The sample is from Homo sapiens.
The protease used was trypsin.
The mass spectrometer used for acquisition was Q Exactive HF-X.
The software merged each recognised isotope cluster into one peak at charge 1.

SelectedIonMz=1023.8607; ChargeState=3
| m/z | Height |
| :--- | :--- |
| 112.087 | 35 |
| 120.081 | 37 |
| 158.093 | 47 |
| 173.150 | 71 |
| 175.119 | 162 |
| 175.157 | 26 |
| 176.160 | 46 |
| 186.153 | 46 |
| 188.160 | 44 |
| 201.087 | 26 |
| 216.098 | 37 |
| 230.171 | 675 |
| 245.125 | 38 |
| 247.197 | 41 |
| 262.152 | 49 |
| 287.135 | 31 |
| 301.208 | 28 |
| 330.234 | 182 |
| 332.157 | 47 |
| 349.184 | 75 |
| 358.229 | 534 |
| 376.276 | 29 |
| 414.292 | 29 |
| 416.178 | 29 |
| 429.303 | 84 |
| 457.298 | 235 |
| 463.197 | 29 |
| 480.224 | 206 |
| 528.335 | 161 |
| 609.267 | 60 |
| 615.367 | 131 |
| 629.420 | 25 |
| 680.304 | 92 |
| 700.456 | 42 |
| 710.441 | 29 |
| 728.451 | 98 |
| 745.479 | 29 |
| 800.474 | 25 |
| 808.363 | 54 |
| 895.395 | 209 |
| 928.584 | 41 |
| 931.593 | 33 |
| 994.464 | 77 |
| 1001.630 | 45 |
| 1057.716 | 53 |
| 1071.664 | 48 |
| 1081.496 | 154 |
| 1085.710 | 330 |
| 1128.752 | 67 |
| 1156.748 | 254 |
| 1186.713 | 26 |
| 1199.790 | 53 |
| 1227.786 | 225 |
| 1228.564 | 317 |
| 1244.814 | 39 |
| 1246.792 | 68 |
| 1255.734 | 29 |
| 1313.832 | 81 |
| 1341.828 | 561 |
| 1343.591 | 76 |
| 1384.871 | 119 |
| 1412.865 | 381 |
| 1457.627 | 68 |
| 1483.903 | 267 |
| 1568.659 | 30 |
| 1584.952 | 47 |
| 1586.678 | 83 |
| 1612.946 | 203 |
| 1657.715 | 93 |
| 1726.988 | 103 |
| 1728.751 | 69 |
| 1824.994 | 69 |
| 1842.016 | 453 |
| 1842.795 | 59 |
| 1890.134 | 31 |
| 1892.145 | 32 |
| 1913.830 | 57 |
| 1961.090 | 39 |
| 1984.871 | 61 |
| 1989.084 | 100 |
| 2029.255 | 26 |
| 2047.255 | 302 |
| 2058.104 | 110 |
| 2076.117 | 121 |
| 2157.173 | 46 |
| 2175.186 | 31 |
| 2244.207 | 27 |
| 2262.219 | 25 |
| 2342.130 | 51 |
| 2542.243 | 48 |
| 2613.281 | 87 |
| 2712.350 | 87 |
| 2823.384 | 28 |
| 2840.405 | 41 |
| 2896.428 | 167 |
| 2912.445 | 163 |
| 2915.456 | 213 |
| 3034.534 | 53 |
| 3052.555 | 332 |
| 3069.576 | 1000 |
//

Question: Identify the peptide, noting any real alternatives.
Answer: (+229.16)-QVASLK(+229.16)AANAAENDFSVSQAEMSSR (99%)

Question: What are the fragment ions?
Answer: immonium R-NH3 (112.087), immonium F (120.081), y1-NH3 (158.093), y1 (175.119), internal-AE (201.087), internal-SQ (216.098), cleaved tag (230.171), y2-NH3 (245.125), y2 (262.152), internal-SQA (287.135), a1 (330.234), y3-NH3 (332.157), y3 (349.184), b1 (358.229), internal-SQAE (416.178), a2 (429.303), b2 (457.298), y4-NH3 (463.197), y4 (480.224), b3 (528.335), y5 (609.267), b4 (615.367), internal-ASLK(+229.16) (629.420), y6 (680.304), a5 (700.456), b5-H2O (710.441), b5 (728.451), y7 (808.363), y8 (895.395), y9 (994.464), a6 (1057.716), y10 (1081.496), b6 (1085.710), a7 (1128.752), b7 (1156.748), a8 (1199.790), b8 (1227.786), y11 (1228.564), a9 (1313.832), b9 (1341.828), y12 (1343.591), a10 (1384.871), b10 (1412.865), y13 (1457.627), b11 (1483.903), y14-H2O (1568.659), a12 (1584.952), y14 (1586.678), b12 (1612.946), y15 (1657.715), b13 (1726.988), y16 (1728.751), b14-NH3 (1824.994), b14 (1842.016), y17 (1842.795), y18 (1913.830), a15 (1961.090), y19 (1984.871), b15 (1989.084), b16-H2O (2058.104), b16 (2076.117), b17-H2O (2157.173), b17 (2175.186), b18-H2O (2244.207), b18 (2262.219), y20 (2342.130), y22 (2542.243), y23 (2613.281), y24 (2712.350), parent (3069.576)

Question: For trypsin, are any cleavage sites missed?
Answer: 1, C-terminal to K6.

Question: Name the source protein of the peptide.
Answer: ATP-binding cassette sub-family F member 1 (ABCF1, Q8NE71), residues 270 to 294.

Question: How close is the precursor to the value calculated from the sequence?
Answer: Theoretical m/z 1023.8607; mass error 0.0 ppm.